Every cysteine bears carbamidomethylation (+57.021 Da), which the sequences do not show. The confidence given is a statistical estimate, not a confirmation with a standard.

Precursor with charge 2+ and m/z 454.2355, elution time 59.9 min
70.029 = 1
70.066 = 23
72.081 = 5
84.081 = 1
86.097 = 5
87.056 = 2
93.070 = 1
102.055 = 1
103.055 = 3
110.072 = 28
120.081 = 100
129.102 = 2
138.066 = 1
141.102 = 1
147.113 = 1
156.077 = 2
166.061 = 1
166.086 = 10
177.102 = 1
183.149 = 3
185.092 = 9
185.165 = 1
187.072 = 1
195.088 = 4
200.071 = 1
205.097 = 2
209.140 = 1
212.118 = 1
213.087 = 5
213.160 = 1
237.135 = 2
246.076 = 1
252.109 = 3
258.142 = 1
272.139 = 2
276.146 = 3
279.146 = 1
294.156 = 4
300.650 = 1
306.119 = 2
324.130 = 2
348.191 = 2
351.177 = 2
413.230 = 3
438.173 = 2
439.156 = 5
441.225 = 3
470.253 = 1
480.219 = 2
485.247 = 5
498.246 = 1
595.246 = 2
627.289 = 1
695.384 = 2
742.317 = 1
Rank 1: PDPIHNSK
Estimated probability: 30%
Alternatives: other (70%)
Assigned peaks: 70.066 = imm(P); 84.081 = imm(K-NH3); 86.097 = imm(L/I); 87.056 = imm(N); 110.072 = imm(H); 129.102 = y1-H2O; 147.113 = y1; 185.092 = a2; 213.087 = b2; 348.191 = y3; 485.247 = y4; 695.384 = y6

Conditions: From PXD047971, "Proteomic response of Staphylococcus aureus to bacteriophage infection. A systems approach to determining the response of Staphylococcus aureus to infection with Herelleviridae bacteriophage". The sample was sourced from Staphylococcus aureus. Sample conditions: strain: SA191REV (sequence type 239); material: cells; medium: LB. Cleaved with trypsin. Instrument = Q Exactive HF.